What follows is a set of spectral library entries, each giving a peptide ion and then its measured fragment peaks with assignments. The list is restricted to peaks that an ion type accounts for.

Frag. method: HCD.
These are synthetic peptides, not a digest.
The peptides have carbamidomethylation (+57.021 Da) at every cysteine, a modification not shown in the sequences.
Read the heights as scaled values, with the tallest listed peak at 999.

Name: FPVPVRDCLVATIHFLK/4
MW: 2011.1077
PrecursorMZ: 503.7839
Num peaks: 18
110.071 363 imm(H)
120.081 999 imm(F)
129.102 252 y1-H2O
130.086 92 y1-NH3
147.113 174 y1
217.133 298 a2
245.128 231 b2
260.198 78 y2
352.199 52 internal-TIH
398.220 66 internal-IHF
423.237 86 b4-H2O
544.324 217 y4
628.286 185 internal-PVRDC
657.412 70 y5
758.460 118 y6
829.495 251 y7
834.970 192 y14²⁺
928.569 50 y8
Assignment confidence: 0.99

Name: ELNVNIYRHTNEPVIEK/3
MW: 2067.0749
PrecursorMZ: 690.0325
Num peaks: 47
110.071 138 imm(H)
129.102 480 y1-H2O
130.086 234 y1-NH3
136.076 98 imm(Y)
147.113 352 y1
169.134 101 internal-PV-CO
186.124 199 internal-NV-CO
197.128 542 internal-PV
200.140 51 internal-LN-CO
214.118 121 internal-NV
215.139 999 a2
216.098 53 internal-TN
225.123 222 b2-H2O
228.135 108 internal-LN
243.134 261 b2
258.145 352 y2-H2O
276.155 288 y2
310.213 66 internal-PVI
339.166 450 b3-H2O
357.177 196 b3
389.239 300 y3
438.238 88 b4-H2O
439.256 79 internal-EPVI
585.363 261 y5
611.827 67 y10²⁺
668.838 47 b11-H2O²⁺
684.030 73 parent-H2O³⁺
684.363 108 parent-NH3³⁺
693.361 193 y11²⁺
733.368 143 b12-H2O²⁺
733.866 154 b12-H2O²⁺ isotope
742.369 65 b12²⁺
749.905 142 y12²⁺
781.888 116 b13-H2O²⁺
790.894 89 b13²⁺
797.914 62 y13-H2O²⁺
798.417 94 y13-NH3²⁺
806.926 440 y13²⁺
828.446 80 y7
831.416 105 b14-H2O²⁺
831.921 117 b14-NH3²⁺
840.428 110 b14²⁺
856.458 188 y14²⁺
904.964 102 y15-NH3²⁺
913.480 249 y15²⁺
929.491 57 y8
1066.549 48 y9
Assignment confidence: 0.99